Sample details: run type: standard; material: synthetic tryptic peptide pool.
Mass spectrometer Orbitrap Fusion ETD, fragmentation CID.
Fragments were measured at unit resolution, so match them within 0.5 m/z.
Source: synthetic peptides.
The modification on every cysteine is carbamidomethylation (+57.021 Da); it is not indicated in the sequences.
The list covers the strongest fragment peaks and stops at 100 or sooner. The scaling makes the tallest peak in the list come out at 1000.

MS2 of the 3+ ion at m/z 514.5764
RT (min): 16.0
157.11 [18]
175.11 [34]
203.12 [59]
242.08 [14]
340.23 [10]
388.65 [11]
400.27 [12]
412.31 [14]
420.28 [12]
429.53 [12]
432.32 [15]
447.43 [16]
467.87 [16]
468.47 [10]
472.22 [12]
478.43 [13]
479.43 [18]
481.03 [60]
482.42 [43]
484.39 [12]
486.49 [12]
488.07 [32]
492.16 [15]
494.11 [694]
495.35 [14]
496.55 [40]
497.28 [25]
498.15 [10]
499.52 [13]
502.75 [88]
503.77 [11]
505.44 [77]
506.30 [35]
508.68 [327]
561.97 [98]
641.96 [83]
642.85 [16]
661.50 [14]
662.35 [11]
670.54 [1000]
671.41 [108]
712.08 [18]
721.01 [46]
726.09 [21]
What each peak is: y10(2+) at 561.97, y11(2+) at 641.96, y12(2+) at 670.54, y13(2+) at 721.01, b2 at 203.12, precursor-H2O(3+) at 508.68
Matches:
1. TTGCSTASGRTWTR (firm, 99%)
Monoisotopic mass: 1540.7052 Da; Error: +1.4 ppm; Matched intensity: 50%; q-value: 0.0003; Precursor neutral mass: 1540.707 Da